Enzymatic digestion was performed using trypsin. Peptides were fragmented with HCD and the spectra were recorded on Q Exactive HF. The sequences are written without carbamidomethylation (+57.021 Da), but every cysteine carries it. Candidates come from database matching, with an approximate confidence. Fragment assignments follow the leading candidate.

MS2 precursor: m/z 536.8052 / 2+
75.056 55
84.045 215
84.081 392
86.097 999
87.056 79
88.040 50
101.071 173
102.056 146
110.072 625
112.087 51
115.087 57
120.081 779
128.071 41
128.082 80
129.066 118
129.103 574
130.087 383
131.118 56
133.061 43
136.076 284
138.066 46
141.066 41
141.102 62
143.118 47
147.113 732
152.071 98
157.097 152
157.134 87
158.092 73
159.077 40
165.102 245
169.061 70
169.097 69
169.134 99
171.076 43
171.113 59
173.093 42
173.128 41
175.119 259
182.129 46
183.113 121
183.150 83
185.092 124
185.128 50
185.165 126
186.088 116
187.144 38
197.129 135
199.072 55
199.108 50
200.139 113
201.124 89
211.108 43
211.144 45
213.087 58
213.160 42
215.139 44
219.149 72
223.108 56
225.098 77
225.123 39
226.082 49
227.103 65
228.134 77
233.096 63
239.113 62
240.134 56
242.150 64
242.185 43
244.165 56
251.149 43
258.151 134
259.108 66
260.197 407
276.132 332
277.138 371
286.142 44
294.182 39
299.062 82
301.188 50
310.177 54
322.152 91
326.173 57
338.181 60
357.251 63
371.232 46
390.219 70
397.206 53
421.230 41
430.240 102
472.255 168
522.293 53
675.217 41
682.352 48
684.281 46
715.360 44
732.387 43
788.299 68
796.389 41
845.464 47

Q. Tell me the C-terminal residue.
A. K, that is, lysine.

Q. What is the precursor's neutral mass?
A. Mass (neutral) 1071.596 Da, computed as (m/z − 1.00728) × 2.

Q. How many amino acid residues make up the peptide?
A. It contains 9 residues.

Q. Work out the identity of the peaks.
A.
m/z 86.097: Imm-L/I
m/z 147.113: y1
m/z 129.103: y1-H2O
m/z 260.197: y2
m/z 84.081: Imm-K-NH3
m/z 130.087: y1-NH3
m/z 84.045: Imm-E-H2O
m/z 101.071: a1
m/z 102.056: Imm-E
m/z 200.139: a2
m/z 87.056: Imm-N
m/z 228.134: b2
m/z 715.360: y6-NH3
m/z 732.387: y6
m/z 211.108: b2-NH3
m/z 242.185: y2-H2O
m/z 796.389: b7-NH3

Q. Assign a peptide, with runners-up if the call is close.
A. QVLQETNIK, good

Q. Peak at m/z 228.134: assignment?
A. m/z 228.134 is identified as b2, representing the first 2 residues (QV), charge 1+.

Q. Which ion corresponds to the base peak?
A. m/z 86.097 is identified as Imm-L/I, representing the immonium ion of leucine or isoleucine.

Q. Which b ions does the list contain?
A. b2.